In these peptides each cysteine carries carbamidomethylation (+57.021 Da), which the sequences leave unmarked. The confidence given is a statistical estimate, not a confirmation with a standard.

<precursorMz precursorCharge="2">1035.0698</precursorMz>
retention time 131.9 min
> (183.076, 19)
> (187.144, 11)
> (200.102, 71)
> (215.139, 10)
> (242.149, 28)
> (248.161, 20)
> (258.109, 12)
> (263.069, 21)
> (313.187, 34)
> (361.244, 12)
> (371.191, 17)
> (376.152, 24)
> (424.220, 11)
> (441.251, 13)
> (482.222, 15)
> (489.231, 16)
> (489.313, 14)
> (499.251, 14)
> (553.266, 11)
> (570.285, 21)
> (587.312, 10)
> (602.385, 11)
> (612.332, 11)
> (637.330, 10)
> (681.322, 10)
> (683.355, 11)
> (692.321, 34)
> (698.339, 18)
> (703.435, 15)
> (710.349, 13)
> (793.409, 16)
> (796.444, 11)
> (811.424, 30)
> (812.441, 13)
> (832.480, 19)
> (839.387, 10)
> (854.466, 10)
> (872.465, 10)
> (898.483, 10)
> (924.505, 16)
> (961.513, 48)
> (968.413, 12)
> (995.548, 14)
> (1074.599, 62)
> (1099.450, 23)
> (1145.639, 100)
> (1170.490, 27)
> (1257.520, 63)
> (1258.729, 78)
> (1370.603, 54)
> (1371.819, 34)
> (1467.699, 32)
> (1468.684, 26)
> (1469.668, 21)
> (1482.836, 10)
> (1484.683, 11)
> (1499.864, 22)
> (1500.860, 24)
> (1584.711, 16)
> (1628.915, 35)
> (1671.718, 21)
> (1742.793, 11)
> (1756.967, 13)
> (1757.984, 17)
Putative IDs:
  AQLQEQLLALEETLQITK - 0.99
Formula: C91H157N23O31 | Intensity explained: 62% | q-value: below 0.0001 | Measured neutral mass: 2068.125 Da | Residues whose order the peaks leave open: A1-Q2, L14-Q15, T17-K18
Annotated peaks: b2-NH3 183.076, internal-TL-CO 187.144, b2 200.102, internal-TL 215.139, internal-QL 242.149, y2 248.161, internal-QE 258.109, b3 313.187, y3 361.244, internal-LQE 371.191, b4-NH3 424.220, b4 441.251, internal-QLQE 499.251, b5-NH3 553.266, b5 570.285, y5 602.385, b6-NH3 681.322, b6 698.339, y6 703.435, b7-H2O 793.409, b7 811.424, y7 832.480, b8 924.505, y8 961.513, b9 995.548, y9 1074.599, y10 1145.639, y11 1258.729, y12 1371.819, y13-NH3 1482.836, y13 1499.864, y13 iso1 1500.860, y14 1628.915, y15 1756.967, y15 iso1 1757.984

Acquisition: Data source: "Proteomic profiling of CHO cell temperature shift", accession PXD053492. Sample source (organism): Cricetulus griseus. Sample conditions: strain: CHO-K1 (monoclonal antibody producing); material: cells; medium: SFM-II; treatment: temperature shift to 31 °C. The protease used was trypsin. Spectra were acquired by HCD fragmentation; the instrument was Orbitrap Eclipse.